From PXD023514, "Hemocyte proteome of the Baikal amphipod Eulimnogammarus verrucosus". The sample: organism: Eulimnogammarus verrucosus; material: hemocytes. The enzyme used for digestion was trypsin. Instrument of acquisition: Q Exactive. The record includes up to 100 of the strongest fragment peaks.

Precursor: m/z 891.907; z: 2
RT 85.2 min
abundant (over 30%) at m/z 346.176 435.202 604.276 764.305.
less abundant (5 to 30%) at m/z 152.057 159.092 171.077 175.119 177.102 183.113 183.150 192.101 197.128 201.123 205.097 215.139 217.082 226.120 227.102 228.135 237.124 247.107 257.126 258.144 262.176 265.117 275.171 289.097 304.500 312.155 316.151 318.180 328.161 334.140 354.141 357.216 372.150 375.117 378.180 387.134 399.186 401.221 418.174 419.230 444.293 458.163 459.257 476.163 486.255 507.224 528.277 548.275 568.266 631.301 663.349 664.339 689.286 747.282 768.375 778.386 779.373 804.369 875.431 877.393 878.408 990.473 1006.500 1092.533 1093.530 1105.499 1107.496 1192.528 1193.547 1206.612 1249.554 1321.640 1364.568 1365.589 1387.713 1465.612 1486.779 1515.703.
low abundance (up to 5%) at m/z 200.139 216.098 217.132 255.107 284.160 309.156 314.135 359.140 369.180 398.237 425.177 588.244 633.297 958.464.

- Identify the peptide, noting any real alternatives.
  GFITDGSDILC[Carbamidomethyl]PEC[Carbamidomethyl]AK
How sure: confident, 99%

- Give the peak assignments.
  378.18 (y(3)); 507.22 (y(4)); 604.28 (y(5)); 764.31 (y(6)); 877.39 (y(7)); 990.47 (y(8)); 1105.50 (y(9)); 1192.53 (y(10)); 1249.55 (y(11)); 1364.57 (y(12)); 1465.61 (y(13)); 205.10 (b(2)); 318.18 (b(3)); 419.23 (b(4)); 200.14 (y(2)-18); 201.12 (y(2)-17); 747.28 (y(6)-17); 401.22 (b(4)-18); 177.10 (a(2)); 316.15 (int SDI); 375.12 (int DGSD); 387.13 (int C[Carbamidomethyl]PE)

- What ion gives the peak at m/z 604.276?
  That peak, m/z 604.276, is y(5): the last 5 residues (PECAK), charge 1+.

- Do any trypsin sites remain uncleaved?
  It has none.

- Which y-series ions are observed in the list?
  y3, y4, y5, y6, y7, y8, y9, y10, y11, y12 and y13.

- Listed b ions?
  b2, b3 and b4.